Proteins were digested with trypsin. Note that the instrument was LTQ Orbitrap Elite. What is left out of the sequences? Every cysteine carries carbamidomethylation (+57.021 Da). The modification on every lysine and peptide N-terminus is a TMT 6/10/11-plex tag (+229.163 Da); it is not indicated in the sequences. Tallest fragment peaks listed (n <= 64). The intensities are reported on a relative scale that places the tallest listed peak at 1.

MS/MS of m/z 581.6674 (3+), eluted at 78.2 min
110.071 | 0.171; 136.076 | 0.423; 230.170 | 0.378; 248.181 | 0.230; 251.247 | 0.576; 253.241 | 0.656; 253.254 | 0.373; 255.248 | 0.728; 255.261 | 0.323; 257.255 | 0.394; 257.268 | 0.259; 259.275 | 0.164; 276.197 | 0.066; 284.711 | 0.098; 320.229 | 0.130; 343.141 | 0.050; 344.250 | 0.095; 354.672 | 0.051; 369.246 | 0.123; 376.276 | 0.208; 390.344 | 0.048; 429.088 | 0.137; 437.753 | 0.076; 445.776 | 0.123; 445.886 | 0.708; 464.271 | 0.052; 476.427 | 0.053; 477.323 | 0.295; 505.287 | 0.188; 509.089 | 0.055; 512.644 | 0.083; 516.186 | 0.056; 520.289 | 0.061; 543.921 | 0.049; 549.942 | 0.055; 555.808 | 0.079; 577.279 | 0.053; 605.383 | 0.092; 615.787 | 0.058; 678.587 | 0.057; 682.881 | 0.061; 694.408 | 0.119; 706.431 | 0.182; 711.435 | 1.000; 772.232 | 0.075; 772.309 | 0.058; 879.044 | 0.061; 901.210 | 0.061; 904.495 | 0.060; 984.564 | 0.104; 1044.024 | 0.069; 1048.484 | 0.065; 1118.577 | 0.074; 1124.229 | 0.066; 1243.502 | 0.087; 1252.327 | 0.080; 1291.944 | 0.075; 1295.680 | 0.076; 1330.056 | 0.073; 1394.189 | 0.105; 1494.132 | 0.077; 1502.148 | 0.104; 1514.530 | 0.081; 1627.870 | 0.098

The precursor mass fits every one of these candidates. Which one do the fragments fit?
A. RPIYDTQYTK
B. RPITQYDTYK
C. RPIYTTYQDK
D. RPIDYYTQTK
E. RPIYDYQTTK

Which one? D, RPIDYYTQTK.

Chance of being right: 0.99
Peak assignments:
136.076	immonium Y
230.170	intact tag
376.276	y1+
437.753	b5++
477.323	y2+
605.383	y3+
694.408	b4-NH3+
706.431	y4+
711.435	b4+